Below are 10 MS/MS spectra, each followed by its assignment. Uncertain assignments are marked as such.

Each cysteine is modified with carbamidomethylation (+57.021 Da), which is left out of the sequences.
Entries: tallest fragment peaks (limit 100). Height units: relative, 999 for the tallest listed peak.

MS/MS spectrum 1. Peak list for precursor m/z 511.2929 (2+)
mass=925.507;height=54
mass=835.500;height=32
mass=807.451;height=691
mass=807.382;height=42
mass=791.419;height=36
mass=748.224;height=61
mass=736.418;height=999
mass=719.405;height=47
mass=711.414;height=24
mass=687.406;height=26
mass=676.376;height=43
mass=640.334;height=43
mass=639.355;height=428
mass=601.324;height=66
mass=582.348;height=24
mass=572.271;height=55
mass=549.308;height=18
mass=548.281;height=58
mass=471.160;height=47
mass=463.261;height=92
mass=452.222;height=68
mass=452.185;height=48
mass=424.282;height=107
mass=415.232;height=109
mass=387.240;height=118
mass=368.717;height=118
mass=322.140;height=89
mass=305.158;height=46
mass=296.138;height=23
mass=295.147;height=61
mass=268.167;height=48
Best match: TLAPGLFFR - likely
Assignments: 736.418 is y6; 807.451 is y7; 639.355 is y5; 368.717 is y6^2+; 452.222 is y3-NH3; 295.147 is int FF; 268.167 is b3-H2O; 719.405 is y6-NH3; 305.158 is y2-NH3; 582.348 is y4

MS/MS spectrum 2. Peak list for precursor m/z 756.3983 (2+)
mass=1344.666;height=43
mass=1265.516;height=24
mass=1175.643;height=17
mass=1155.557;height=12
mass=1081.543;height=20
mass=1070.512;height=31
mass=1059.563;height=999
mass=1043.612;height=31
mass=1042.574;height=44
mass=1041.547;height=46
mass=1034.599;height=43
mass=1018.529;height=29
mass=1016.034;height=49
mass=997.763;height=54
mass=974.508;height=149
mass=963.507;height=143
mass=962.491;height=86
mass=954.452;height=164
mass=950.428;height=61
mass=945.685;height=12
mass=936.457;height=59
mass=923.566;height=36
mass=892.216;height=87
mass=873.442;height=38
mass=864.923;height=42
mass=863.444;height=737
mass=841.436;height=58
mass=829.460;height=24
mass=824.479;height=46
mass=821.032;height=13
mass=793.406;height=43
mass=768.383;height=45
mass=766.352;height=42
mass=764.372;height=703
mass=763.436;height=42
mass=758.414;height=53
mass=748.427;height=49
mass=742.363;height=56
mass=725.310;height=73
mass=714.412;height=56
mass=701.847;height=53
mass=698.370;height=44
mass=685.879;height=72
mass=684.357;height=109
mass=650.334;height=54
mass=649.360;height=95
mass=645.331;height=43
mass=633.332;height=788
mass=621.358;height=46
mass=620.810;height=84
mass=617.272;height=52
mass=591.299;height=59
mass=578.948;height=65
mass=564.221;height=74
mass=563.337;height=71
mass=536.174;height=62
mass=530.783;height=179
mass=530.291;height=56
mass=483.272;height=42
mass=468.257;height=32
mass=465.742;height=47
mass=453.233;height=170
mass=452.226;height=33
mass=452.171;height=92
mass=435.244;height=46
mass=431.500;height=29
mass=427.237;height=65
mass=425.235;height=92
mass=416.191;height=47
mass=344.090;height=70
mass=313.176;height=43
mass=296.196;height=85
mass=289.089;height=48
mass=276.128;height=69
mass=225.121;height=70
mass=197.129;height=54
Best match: (pyro)-QLDLPVVMPVFDR - very likely
Modifications: cyclisation to pyroglutamate on the N-terminus
Theoretical neutral mass: 1510.7854 Da
Assignments: 1059.563 is y9; 633.332 is y5; 863.444 is y7; 764.372 is y6; 453.233 is b4; 649.360 is b6; 425.235 is a4; 296.196 is int PVV; 225.121 is b2; 427.237 is int PVVM; 530.291 is y9^2+; 197.129 is a2; 748.427 is b7; 1041.547 is y9-H2O; 621.358 is a6

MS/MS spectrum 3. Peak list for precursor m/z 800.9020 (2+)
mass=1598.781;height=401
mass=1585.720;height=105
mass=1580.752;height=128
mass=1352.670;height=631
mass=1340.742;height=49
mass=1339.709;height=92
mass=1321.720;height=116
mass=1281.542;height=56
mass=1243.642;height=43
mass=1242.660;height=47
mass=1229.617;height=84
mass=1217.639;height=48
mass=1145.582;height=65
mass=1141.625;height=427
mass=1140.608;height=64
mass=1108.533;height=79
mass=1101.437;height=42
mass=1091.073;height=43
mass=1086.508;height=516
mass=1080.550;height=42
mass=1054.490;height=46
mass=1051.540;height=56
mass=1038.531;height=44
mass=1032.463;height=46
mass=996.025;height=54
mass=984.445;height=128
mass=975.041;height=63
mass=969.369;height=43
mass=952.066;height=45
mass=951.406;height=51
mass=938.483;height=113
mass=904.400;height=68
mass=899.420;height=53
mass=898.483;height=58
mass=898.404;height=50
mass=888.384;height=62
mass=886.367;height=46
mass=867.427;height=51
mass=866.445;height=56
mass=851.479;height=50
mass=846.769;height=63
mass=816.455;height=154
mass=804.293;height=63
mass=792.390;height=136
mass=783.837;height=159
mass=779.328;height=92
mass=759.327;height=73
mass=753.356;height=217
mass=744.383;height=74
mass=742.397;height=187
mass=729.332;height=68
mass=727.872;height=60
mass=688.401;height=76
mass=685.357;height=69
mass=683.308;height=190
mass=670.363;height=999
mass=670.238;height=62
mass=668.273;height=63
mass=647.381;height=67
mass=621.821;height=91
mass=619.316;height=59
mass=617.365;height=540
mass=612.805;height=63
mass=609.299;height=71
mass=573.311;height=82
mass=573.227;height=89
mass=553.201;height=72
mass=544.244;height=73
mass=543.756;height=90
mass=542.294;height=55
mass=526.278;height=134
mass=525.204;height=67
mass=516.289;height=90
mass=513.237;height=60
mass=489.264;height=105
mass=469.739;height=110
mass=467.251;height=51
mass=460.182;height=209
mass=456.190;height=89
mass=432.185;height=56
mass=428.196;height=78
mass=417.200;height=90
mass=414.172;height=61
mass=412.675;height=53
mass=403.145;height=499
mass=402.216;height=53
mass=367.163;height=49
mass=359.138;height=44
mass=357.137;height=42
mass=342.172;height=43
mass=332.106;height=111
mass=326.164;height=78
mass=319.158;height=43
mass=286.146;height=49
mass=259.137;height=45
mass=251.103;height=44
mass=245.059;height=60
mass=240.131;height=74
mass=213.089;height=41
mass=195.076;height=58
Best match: M(ox)NPTPDLQAPPYLK - very likely
Modifications: oxidation on M1
Theoretical neutral mass: 1599.7967 Da
Assignments: 670.363 is y12^2+; 617.365 is y5; 1141.625 is y10; 460.182 is b4; 816.455 is y7; 792.390 is precursor-NH3^2+; 984.445 is b9; 1321.720 is y12-H2O; 1339.709 is y12; 688.401 is y6; 245.059 is b2-NH3; 1242.660 is y11; 359.138 is b3

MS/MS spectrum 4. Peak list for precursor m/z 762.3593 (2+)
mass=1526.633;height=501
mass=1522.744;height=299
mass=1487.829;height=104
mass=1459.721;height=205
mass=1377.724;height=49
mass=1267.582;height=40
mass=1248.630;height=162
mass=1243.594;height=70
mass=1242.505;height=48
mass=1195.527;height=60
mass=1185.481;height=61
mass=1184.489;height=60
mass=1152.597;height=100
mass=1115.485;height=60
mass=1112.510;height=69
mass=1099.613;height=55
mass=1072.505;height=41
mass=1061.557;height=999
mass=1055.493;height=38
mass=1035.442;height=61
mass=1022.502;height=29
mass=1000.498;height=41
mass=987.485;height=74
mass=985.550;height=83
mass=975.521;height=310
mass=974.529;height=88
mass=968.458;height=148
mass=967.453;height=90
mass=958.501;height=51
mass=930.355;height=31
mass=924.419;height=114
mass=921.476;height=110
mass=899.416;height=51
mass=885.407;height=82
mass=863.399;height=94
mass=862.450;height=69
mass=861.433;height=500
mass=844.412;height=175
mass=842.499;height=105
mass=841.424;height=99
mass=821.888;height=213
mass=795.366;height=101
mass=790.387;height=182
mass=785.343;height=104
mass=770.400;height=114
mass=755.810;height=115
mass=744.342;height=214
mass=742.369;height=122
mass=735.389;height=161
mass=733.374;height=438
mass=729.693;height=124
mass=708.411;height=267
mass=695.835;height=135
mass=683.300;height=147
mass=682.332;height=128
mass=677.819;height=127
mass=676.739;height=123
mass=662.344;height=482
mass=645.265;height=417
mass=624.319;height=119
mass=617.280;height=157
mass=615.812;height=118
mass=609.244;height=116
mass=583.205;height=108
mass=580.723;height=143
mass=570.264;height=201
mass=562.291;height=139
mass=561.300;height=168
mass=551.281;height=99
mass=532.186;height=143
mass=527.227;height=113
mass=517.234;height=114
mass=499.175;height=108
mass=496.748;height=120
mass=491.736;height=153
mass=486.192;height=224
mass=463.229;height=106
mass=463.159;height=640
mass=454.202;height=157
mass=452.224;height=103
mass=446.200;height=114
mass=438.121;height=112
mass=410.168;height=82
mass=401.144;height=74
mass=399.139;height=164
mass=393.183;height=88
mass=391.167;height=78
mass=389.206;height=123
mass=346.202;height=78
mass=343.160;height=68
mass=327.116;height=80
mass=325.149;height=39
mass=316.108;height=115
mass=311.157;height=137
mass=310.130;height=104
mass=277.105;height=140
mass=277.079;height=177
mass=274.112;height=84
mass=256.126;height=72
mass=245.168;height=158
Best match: M(ox)EWSIQATTNAQK - near certain
Modifications: oxidation on M1
Theoretical neutral mass: 1522.7086 Da
Assignments: 1061.557 is y10; 463.159 is b3; 861.433 is y8; 662.344 is y6; 733.374 is y7; 645.265 is b5-H2O; 486.192 is b4-CH4SO; 277.079 is b2; 844.412 is y8-NH3; 561.300 is y5; 532.186 is b4-H2O; 624.319 is y11^2+; 615.812 is y11-NH3^2+; 974.529 is y9; 346.202 is y3; 899.416 is b8-CH4SO

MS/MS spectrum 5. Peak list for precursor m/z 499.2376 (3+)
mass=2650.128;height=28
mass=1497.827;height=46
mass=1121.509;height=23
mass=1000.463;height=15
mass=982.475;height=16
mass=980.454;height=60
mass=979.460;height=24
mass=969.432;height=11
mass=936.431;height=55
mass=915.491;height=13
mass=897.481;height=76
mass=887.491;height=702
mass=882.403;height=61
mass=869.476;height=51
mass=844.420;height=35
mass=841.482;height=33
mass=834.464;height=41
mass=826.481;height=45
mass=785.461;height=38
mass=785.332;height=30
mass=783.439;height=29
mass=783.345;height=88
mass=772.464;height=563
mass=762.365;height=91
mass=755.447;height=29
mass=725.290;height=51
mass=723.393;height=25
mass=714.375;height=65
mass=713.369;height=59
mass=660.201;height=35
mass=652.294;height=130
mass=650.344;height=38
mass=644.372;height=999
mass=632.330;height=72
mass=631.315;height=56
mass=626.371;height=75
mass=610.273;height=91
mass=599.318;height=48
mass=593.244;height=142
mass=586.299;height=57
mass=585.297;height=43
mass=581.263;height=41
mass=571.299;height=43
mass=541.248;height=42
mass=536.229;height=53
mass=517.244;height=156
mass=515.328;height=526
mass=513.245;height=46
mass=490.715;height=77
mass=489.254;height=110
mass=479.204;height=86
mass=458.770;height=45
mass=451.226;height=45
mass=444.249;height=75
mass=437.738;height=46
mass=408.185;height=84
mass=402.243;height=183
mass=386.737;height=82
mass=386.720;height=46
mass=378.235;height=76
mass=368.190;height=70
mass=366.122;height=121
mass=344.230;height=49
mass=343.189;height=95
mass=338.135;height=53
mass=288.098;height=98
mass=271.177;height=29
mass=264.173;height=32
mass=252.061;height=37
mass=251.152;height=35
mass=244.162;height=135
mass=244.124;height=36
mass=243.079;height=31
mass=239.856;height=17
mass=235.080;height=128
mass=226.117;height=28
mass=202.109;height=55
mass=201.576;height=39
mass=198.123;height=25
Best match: HIEHPVMSSMEAK - very likely
Modifications: none
Theoretical neutral mass: 1494.6959 Da
Assignments: 517.244 is b4; 652.294 is y6; 489.254 is a4; 783.345 is y7; 882.403 is y8; 713.369 is b6; 251.152 is b2; 844.420 is b7; 979.460 is y9; 1000.463 is b9-H2O

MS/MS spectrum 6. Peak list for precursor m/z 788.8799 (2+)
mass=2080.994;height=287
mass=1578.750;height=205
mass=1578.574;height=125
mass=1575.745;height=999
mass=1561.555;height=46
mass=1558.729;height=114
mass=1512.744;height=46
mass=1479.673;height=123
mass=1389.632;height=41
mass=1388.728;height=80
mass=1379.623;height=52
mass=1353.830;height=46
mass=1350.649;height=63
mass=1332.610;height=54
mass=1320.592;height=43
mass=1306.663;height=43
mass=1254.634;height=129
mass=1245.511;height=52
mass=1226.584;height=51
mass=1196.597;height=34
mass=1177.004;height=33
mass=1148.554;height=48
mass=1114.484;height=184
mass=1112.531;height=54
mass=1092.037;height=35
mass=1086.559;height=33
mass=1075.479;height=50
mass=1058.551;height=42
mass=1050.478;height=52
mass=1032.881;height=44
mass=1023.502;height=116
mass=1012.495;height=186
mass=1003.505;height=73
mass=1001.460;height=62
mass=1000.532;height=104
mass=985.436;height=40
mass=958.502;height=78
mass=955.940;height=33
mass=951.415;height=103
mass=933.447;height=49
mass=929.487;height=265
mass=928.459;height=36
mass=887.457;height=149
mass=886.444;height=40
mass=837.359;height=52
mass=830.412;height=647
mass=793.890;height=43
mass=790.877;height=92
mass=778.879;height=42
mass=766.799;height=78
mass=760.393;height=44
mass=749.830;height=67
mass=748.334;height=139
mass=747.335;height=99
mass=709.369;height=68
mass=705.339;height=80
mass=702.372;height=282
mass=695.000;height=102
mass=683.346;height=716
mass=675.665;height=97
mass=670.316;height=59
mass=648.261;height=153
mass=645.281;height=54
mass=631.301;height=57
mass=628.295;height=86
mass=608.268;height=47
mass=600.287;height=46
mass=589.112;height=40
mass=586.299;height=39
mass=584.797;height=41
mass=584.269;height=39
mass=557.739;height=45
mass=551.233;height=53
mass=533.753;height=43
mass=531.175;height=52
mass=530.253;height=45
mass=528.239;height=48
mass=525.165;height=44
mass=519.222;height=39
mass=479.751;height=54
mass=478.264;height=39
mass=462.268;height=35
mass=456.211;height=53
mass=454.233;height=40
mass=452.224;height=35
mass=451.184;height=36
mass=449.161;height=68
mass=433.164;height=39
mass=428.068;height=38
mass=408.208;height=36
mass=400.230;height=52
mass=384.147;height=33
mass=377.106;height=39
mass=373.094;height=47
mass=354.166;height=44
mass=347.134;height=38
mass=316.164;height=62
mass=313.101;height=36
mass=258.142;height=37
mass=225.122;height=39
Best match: VTGGDM(ox)AVFPEGQPR - near certain
Modifications: oxidation on M6
Theoretical neutral mass: 1575.7351 Da
Assignments: 683.346 is y6; 830.412 is y7; 929.487 is y8; 648.261 is b7; 1000.532 is y9; 747.335 is b8; 400.230 is y3; 586.299 is y5; 584.269 is b7-CH4SO; 258.142 is b3

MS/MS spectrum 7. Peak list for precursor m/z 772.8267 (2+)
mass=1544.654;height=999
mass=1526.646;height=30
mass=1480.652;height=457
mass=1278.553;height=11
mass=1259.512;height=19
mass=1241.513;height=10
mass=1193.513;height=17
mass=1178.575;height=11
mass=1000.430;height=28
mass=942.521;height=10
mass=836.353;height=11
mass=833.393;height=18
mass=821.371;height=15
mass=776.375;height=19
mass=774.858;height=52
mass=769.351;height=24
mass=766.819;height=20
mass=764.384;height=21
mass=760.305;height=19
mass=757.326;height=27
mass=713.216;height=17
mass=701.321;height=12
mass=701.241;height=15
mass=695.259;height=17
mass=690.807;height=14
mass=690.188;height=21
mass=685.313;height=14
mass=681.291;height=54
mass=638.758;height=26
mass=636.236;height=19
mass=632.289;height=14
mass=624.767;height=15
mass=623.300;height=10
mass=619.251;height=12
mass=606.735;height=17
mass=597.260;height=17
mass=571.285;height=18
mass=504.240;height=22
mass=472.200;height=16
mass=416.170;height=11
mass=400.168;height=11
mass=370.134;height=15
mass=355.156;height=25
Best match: MREEYGM(ox)QAEER - likely; alternatively M(ox)REEYGMQAEER - long shot
These differ only in where the modification sits.
Assignments, taking the likeliest candidate: 1544.654 is precursor; 504.240 is y4; 1193.513 is y10-CH4SO; 632.289 is y5; 836.353 is y7; 400.168 is b3-NH3; 416.170 is y3-NH3; 1241.513 is b10

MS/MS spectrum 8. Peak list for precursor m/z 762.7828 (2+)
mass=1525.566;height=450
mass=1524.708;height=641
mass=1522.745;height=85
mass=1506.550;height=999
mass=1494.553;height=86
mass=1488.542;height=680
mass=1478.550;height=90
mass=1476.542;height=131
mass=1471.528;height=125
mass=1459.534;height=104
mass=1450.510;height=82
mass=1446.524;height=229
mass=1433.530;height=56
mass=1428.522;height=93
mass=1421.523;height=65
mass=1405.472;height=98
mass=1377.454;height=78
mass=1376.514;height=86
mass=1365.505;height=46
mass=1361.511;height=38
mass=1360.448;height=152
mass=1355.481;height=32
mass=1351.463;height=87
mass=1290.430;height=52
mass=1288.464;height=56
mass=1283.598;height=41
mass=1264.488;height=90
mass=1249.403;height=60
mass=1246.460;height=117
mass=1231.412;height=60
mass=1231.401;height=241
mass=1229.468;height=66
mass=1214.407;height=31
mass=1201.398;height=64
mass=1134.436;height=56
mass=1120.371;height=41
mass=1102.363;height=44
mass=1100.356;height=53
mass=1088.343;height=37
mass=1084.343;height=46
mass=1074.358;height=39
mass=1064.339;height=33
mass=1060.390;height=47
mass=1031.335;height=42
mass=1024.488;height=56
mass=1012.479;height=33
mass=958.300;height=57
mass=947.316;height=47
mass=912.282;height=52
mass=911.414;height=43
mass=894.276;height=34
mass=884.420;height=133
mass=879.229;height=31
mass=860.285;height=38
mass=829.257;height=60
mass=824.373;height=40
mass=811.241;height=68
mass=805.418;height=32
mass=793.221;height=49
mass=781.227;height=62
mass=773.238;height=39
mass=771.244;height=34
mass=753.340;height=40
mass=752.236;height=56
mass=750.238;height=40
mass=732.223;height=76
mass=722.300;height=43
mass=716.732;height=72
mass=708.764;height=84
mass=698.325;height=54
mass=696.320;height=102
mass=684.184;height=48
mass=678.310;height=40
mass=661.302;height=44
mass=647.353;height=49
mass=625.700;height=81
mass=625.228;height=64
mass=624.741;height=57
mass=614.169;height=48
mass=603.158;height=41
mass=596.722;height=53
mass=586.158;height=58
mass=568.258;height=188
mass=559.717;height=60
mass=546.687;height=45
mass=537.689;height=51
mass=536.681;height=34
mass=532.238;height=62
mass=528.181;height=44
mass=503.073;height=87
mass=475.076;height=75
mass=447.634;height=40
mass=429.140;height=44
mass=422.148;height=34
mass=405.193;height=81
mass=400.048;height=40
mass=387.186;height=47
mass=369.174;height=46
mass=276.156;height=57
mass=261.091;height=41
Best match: LTCMCCMFMDR - toss-up
Assignments: 568.258 is y4

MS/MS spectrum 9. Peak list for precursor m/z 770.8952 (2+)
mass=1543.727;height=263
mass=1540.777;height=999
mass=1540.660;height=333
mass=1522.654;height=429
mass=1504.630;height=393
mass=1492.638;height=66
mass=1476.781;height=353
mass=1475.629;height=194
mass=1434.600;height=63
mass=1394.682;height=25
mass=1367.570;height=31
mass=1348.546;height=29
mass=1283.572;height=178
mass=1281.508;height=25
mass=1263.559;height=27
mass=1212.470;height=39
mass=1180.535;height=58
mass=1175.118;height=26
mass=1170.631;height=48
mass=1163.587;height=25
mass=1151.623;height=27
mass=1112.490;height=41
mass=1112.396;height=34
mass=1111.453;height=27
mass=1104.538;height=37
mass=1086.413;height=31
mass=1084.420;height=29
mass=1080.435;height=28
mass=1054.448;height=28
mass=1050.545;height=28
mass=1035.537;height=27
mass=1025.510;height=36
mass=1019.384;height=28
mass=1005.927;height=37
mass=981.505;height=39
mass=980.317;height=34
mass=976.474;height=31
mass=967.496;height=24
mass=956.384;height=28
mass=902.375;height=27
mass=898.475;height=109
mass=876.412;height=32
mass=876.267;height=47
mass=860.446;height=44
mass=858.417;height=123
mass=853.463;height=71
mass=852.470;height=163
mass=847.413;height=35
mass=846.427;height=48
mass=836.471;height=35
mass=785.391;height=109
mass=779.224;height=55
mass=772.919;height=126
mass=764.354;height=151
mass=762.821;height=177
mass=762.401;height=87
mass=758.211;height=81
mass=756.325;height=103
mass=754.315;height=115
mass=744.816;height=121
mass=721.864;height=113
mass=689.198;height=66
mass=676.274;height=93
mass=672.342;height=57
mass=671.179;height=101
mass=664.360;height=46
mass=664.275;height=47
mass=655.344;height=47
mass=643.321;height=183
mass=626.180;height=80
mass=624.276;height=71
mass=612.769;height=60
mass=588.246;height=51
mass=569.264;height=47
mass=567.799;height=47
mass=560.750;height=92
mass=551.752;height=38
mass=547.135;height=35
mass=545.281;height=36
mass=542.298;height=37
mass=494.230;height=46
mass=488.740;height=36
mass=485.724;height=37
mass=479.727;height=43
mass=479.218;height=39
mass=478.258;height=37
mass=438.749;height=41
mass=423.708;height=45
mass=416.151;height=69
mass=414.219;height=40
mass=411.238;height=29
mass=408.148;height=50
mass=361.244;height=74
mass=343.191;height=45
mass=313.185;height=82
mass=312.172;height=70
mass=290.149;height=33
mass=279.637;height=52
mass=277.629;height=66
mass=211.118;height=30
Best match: VKDYHLGYGM(ox)TIK - very likely
Modifications: oxidation on M10
Theoretical neutral mass: 1539.7756 Da
Assignments: 1540.777 is precursor; 643.321 is b5; 785.391 is y7; 898.475 is y8; 361.244 is y3; 1180.535 is b10; 343.191 is b3; 488.740 is b8^2+; 976.474 is b8; 1263.559 is b11-H2O; 1035.537 is y9; 1394.682 is b12

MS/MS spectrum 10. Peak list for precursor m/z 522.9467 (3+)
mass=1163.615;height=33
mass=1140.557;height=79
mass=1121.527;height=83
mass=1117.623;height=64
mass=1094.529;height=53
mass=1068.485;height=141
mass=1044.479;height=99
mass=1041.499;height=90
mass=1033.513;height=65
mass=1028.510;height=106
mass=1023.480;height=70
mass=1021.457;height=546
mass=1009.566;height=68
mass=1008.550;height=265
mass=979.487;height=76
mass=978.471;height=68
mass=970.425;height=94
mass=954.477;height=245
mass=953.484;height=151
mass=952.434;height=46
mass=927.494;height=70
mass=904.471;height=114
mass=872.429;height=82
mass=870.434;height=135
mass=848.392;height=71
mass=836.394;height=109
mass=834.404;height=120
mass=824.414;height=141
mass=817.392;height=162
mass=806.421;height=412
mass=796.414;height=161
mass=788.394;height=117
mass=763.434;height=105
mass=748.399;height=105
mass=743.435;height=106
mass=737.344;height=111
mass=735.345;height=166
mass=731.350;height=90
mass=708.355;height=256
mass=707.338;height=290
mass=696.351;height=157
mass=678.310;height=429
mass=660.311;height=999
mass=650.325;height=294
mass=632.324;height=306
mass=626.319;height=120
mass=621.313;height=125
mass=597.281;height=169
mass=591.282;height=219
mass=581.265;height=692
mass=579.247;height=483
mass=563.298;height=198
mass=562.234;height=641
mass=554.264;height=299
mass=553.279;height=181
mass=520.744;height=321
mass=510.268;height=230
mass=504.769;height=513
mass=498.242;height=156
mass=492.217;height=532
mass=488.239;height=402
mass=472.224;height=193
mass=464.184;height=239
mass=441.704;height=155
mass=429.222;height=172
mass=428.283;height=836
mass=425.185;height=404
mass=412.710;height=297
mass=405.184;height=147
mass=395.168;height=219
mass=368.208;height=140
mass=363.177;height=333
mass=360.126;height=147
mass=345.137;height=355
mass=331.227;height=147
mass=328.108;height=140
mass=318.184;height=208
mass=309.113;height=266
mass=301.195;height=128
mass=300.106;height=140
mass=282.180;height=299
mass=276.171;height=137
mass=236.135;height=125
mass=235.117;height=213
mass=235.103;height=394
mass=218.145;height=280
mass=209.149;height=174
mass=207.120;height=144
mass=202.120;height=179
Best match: ADFKPHQESVPIAK - very likely
Modifications: none
Theoretical neutral mass: 1565.8202 Da
Assignments: 428.283 is y4; 504.769 is y9^2+; 520.744 is b9^2+; 412.710 is b7^2+; 1008.550 is y9; 796.414 is a7; 696.351 is b6; 824.414 is b7; 743.435 is y7; 748.399 is y13^2+; 1121.527 is b10-H2O

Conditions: The biological source of the sample is Mus musculus. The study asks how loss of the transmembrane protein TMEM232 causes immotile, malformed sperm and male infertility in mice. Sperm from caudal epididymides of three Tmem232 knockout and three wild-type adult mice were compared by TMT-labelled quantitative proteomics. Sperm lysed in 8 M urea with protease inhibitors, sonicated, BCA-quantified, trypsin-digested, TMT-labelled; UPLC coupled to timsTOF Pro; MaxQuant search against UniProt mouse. Proteolysis was carried out with trypsin. The instrument was timsTOF Pro. Charge deconvolution was applied to those fragments whose charge was readable.